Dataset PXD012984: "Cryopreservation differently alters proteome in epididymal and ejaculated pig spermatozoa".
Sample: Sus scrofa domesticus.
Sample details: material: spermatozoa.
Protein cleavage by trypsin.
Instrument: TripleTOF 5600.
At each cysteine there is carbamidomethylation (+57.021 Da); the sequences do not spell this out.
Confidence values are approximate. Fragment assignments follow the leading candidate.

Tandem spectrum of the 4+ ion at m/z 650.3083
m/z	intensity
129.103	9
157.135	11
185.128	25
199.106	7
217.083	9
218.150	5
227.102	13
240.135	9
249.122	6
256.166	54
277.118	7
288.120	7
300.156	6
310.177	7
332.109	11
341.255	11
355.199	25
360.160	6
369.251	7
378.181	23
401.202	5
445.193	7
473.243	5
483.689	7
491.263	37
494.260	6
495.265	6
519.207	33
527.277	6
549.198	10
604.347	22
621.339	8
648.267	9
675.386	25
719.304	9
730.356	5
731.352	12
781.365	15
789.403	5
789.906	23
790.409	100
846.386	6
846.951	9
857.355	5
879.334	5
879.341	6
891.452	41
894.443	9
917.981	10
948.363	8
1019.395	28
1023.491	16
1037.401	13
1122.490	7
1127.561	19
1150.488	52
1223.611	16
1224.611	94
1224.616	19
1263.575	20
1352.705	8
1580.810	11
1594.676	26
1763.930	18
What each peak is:
- y2+ +AK, 218.150
- y3+ +C, 378.181
- y4+ +I, 491.263
- y5+ +I, 604.347
- y6+ +A, 675.386
- y7+ +D, 790.409
- y8+ +T, 891.452
- b4+, 549.198
- b5+ +V, 648.267
- b6+ +A, 719.304
- b6++, 360.160
- b7+ +C, 879.334
- b8++ +S, 483.689
- b9+ +A, 1037.401
- b9++, 519.207
- b10+ +L, 1150.488
- b11+ +I, 1263.575
- b14+ +TDD, 1594.676
- y1-H2O+, 129.103
- y9-NH3++, 494.260
- b8-H2O+, 948.363
- b9-H2O+, 1019.395
- a10+, 1122.490
- AL-CO internal, 157.135
- AL internal, 185.128
- TD internal, 217.083
- TDA internal, 288.120
- DAI internal, 300.156
- TDD internal, 332.109
- LTDA internal, 401.202
- ITDD internal, 445.193
Candidate: NHCHVACSALITDDLTDAIICAK [confident, 99%]
Calculated monoisotopic mass: 2597.2036 Da
Precursor error: +0.2 ppm
Intensity explained: 55%
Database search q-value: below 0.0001
Taxon: Sus scrofa
Neutral mass: 2597.204 Da